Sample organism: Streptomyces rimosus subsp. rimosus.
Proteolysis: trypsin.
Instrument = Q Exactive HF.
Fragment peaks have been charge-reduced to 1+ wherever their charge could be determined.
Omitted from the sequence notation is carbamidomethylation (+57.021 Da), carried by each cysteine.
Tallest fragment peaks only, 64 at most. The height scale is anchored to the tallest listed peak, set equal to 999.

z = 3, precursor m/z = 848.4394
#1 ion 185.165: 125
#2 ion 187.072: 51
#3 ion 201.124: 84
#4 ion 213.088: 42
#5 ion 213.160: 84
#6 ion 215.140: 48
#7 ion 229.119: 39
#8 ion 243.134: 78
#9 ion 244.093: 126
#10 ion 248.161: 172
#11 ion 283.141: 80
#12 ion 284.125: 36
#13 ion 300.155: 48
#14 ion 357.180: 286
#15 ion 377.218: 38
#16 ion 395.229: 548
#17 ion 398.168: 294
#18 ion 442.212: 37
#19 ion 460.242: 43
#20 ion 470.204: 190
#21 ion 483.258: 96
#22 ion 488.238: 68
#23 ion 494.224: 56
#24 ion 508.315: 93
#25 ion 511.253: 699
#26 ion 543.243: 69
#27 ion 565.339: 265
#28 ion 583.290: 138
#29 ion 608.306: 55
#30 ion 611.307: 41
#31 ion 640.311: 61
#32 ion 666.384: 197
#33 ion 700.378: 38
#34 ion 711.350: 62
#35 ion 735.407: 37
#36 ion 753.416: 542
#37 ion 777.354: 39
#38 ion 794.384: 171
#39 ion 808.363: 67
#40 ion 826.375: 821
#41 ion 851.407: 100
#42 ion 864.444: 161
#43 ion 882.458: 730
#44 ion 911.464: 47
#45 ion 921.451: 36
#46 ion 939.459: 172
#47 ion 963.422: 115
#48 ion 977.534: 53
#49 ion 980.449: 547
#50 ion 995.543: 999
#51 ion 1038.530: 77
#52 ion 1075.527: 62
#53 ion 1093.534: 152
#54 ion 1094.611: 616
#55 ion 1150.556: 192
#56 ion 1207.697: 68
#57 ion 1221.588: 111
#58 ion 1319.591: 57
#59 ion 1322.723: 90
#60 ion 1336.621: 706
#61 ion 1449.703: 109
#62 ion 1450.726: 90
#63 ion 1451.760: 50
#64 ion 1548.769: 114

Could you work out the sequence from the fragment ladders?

The precursor m/z of 848.4394 at charge 3+ translates to a neutral mass of 2542.296 Da.

y series, C-terminal residue first, counted from water plus a proton (19.018):
y2 248.161: +229.143 = a gap consistent with K + T
y3 395.229: +147.068 = F
y4 508.315: +113.086 = L/I
y5 565.339: +57.024 = G
y6 666.384: +101.045 = T
y7 753.416: +87.032 = S
y8 882.458: +129.042 = E
y9 995.543: +113.085 = L/I
y10 1094.611: +99.068 = V
y11 1207.697: +113.086 = L/I
y12 1322.723: +115.026 = D
Taking the last y ion from MH+ leaves 1220.58 = a stretch that the mass alone does not identify

b ions in order from the N-terminus, measured from a proton (1.007):
b2 213.088: +212.081 = a gap consistent with D + P
b3 284.125: +71.037 = A
b4 398.168: +114.043 = N
b5 511.253: +113.085 = L/I
b6 608.306: +97.053 = P
b7 794.384: +186.078 = W
b8 851.407: +57.023 = G
b9 980.449: +129.042 = E
b10 1093.534: +113.085 = L/I
b11 1150.556: +57.022 = G
b12 1221.588: +71.032 = A
b13 1336.621: +115.033 = D
b14 1449.703: +113.082 = L/I
b15 1548.769: +99.066 = V

Sequence with mass gaps: <212.081>ANLPWGELGADLVLESTGLF<229.143>. Any L could be I.

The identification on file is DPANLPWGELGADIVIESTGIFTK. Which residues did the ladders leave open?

212.081: DP, 212.080 by calculation
229.143: TK, 229.143 by calculation
Total: 2542.296 Da calculated, 2542.296 Da from the precursor.

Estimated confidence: 0.95
Ions assigned: {"248.161": "y2", "395.229": "y3", "508.315": "y4", "565.339": "y5", "666.384": "y6", "753.416": "y7", "882.458": "y8", "995.543": "y9", "1094.611": "y10", "1207.697": "y11", "1322.723": "y12", "213.088": "b2", "284.125": "b3", "398.168": "b4", "511.253": "b5", "608.306": "b6", "794.384": "b7", "851.407": "b8", "980.449": "b9", "1093.534": "b10", "1150.556": "b11", "1221.588": "b12", "1336.621": "b13", "1449.703": "b14", "1548.769": "b15", "377.218": "y3-H2O", "735.407": "y7-H2O", "864.444": "y8-H2O", "977.534": "y9-H2O", "494.224": "b5-NH3", "777.354": "b7-NH3", "963.422": "b9-NH3", "1075.527": "b10-H2O", "1319.591": "b13-NH3", "483.258": "a5", "185.165": "internal IV-CO", "187.072": "internal GE", "201.124": "internal DI-CO", "213.160": "internal IV", "215.140": "internal EL-CO", "229.119": "internal DI", "243.134": "internal EL", "244.093": "internal GAD", "283.141": "internal PAN", "300.155": "internal GEL", "357.180": "internal GELG", "470.204": "internal PWGE", "583.290": "internal PWGEL", "640.311": "internal PWGELG"}